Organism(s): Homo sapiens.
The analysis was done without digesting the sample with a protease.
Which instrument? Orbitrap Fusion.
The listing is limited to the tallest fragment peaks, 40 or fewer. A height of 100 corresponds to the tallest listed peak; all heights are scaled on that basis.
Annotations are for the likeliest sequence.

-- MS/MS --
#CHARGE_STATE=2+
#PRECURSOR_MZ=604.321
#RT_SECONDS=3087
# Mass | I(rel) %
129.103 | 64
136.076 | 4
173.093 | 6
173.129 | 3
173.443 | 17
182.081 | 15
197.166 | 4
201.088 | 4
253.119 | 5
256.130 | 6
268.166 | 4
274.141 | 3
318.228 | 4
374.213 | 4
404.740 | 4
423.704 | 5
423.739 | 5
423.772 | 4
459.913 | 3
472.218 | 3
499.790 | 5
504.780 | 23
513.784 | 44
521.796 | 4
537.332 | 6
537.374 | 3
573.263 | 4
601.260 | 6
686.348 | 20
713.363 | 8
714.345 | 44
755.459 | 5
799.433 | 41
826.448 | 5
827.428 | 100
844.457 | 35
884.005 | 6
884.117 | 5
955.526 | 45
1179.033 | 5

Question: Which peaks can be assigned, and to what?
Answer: 827.428: b(7); 955.526: b(8); 714.345: b(6); 513.784: b(9)^2; 799.433: a(7); 504.780: b(9)-H2O^2; 686.348: a(6); 182.081: y(1); 173.093: a(2); 601.260: b(5); 253.119: y(2); 201.088: b(2); 136.076: imm(Y); 573.263: a(5); 472.218: b(4)

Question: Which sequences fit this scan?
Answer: AEDRELLKAY
Probability: 0.99

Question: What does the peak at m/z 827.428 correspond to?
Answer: The identity of the m/z 827.428 peak is b(7): the first 7 residues (AEDRELL), charge 1+.

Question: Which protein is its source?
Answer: 3'-5' RNA helicase YTHDC2 (YTHDC2, Q9H6S0), residues 586 to 595.

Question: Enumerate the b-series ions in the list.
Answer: b2, b4, b5, b6, b7, b8 and b9.